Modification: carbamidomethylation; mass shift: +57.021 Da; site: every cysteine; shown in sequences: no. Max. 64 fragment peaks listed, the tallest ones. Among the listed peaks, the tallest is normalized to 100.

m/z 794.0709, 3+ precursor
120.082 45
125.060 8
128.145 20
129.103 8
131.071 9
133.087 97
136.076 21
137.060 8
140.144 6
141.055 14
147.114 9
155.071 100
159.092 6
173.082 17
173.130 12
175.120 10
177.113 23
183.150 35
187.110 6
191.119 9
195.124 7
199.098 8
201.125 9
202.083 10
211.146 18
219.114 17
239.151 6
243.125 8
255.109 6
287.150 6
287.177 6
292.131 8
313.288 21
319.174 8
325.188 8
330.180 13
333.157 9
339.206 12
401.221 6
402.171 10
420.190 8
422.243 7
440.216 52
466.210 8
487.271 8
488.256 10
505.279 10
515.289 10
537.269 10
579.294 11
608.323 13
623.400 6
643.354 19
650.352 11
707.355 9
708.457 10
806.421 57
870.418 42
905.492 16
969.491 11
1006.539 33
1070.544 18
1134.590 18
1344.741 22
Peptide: FANSLPINDPLQTVYQLM[Oxidation]SGR
P(correct): 99%
Modifications: oxidation on M18
Monoisotopic mass: 2379.1893 Da
Error: +0.7 ppm
Backbone bonds with an ion: 11 of 20
Interpreted peaks:
175.120  y(1)
319.174  y(3)
466.210  y(4)
579.294  y(5)
707.355  y(6)
870.418  y(7)
969.491  y(8)
1070.544  y(9)
219.114  b(2)
333.157  b(3)
420.190  b(4)
643.354  y(6)-CH4SO
806.421  y(7)-CH4SO
905.492  y(8)-CH4SO
1006.539  y(9)-CH4SO
1134.590  y(10)-CH4SO
1344.741  y(12)-CH4SO
191.119  a(2)
325.188  PIN internal
339.206  PLQ internal
440.216  PIND internal
537.269  PINDP internal
650.352  PINDPL internal
120.082  imm F
136.076  imm Y

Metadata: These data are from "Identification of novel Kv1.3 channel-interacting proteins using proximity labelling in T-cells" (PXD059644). The material is from Homo sapiens. Cleaved with trypsin. MS/MS acquired on Q Exactive. The peak lists were processed by MaxQuant, which moves fragments of known charge to their 1+ m/z.